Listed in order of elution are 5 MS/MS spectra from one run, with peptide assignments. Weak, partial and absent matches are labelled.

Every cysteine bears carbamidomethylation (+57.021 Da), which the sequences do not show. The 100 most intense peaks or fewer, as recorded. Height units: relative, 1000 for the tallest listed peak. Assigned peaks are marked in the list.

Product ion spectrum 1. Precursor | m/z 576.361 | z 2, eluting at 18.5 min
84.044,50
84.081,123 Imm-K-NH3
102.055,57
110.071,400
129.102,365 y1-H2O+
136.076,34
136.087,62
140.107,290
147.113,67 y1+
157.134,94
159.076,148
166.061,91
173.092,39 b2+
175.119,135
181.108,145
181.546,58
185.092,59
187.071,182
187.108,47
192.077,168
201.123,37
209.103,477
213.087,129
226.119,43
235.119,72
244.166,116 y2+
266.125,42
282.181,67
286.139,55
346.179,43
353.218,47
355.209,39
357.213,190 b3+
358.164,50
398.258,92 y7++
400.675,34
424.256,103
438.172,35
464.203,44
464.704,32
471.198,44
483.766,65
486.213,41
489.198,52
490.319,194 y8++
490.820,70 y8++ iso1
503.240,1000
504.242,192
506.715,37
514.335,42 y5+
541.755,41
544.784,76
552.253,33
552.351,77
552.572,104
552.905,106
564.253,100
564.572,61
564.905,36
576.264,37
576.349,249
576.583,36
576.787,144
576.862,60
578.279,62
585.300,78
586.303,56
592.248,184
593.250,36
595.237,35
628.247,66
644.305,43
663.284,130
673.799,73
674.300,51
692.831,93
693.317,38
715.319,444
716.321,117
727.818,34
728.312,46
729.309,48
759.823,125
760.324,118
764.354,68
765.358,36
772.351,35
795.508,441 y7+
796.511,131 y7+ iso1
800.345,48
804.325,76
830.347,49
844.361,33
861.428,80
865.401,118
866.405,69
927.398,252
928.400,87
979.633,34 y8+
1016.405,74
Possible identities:
1. TAK(+56.03)PK(+56.03)AAKPK 0.40

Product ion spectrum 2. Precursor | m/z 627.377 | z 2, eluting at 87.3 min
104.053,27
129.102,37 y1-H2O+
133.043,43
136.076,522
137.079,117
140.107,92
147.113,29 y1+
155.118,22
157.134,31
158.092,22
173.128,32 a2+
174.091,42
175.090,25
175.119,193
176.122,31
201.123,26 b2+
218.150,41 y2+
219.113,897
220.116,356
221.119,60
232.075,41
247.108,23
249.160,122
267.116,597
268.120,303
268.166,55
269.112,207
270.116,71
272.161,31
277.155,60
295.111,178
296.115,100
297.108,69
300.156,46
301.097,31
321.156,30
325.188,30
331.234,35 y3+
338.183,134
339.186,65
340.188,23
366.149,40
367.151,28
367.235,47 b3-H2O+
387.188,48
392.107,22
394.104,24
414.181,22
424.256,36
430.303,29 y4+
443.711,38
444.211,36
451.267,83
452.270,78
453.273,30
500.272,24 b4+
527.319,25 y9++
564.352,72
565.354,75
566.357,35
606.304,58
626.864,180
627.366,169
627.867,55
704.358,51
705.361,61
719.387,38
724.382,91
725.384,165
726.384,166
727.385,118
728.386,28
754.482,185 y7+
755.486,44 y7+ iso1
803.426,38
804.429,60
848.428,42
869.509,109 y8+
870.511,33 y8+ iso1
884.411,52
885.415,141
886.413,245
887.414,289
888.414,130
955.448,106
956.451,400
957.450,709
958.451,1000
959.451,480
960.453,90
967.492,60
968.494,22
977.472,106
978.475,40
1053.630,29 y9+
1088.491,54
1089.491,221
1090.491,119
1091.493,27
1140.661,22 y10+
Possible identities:
1. LSK(+56.03)DPNIVIAK 0.40

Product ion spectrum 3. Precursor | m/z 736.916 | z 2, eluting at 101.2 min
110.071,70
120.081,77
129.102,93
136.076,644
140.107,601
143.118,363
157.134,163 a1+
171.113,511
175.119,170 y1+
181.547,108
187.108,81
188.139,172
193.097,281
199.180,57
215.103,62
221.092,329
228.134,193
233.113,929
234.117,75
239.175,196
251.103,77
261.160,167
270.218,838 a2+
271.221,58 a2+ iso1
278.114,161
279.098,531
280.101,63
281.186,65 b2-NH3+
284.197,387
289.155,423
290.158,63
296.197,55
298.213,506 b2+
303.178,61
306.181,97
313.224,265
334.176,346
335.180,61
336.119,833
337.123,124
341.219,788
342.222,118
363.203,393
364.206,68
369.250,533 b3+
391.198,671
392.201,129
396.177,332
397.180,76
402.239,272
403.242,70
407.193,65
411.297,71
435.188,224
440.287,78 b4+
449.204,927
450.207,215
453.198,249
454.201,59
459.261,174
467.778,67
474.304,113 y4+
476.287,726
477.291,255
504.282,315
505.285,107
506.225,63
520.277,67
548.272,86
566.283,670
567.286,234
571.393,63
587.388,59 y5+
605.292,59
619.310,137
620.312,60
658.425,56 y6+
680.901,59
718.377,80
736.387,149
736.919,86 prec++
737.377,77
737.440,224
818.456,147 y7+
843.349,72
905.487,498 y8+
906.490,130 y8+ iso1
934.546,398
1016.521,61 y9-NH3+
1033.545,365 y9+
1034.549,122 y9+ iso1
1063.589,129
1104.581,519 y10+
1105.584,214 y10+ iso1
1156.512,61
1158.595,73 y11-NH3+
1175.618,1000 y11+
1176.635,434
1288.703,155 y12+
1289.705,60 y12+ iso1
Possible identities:
1. K(+56.03)LAAQSCALSLVR 0.90
Modified residues: propionylation on K1
Molecular formula: C63H113N19O19S
Explained intensity: 25%
Protein match: ATP-dependent RNA helicase A (DHX9, Q08211)
Residues: 236-248
Protein's organism: Homo sapiens

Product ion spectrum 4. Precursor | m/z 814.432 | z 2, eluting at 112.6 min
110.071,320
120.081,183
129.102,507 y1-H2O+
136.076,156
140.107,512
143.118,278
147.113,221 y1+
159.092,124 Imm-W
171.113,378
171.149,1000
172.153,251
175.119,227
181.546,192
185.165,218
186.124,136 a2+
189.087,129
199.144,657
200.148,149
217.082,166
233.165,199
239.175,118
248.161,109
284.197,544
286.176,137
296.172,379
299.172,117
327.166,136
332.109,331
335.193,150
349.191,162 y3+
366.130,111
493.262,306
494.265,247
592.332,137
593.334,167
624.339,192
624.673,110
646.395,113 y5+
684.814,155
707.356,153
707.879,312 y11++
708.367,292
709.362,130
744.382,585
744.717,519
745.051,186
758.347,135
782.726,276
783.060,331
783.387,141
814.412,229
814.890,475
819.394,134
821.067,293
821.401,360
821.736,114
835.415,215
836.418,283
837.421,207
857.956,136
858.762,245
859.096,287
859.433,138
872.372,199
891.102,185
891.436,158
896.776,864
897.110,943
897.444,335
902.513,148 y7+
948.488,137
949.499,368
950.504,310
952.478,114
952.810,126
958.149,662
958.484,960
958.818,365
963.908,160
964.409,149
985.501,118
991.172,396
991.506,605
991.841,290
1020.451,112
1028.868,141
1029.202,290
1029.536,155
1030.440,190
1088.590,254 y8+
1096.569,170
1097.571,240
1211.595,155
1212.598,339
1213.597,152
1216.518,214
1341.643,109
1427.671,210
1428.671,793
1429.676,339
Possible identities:
1. VNPTQWQQK(+56.03)IAMK 0.40

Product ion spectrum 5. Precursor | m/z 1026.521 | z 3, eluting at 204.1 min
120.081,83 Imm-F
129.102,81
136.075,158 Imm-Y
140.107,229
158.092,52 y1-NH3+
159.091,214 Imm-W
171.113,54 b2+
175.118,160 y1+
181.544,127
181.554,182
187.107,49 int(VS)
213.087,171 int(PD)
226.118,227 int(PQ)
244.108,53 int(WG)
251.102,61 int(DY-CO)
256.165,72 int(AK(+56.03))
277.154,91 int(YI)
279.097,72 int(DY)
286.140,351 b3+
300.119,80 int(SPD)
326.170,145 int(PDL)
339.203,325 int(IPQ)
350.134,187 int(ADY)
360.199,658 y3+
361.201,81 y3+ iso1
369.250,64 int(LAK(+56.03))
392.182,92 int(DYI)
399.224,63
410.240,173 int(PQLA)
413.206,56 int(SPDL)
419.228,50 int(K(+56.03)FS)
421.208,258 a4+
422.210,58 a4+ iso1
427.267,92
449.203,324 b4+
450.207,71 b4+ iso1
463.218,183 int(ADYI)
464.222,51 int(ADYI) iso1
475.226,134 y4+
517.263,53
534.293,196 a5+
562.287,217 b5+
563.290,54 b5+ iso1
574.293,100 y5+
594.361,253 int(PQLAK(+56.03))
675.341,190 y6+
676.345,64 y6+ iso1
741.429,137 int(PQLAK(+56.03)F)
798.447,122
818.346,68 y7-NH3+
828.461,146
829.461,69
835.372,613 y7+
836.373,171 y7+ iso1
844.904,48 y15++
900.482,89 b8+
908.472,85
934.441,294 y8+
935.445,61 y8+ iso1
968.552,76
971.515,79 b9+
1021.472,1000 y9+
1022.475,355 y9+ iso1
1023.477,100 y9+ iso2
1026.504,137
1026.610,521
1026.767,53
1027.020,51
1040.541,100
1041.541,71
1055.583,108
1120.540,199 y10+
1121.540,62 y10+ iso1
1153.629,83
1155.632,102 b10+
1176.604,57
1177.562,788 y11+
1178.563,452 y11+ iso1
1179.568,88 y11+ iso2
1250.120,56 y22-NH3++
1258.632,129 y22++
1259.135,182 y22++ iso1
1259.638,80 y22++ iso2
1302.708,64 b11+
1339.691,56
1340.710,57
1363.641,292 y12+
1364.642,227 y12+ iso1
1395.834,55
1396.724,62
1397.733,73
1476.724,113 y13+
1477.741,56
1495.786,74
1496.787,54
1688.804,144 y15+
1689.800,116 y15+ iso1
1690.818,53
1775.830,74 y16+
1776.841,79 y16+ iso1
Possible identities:
1. VADYIPQLAK(+56.03)FSPDLWGVSVCTVDGQR 0.90
Modified residues: propionylation on K10
Molecular formula: C139H213N35O42S
Explained intensity: 80%
Protein match: Glutaminase kidney isoform, mitochondrial (GLS, O94925)
Residues: 246-272
Protein's organism: Homo sapiens

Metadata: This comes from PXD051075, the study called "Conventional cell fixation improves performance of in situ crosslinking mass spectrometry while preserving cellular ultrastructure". The study covers Escherichia coli and Homo sapiens. The sample: strain: A549; material: cells; treatment: no fixation; dose: 1 mM labeling reagent; time: 30 min labeling; medium: Ham's F-12K with 10% FBS. Digested with trypsin. Precursors were fragmented using HCD; instrument: Orbitrap Eclipse.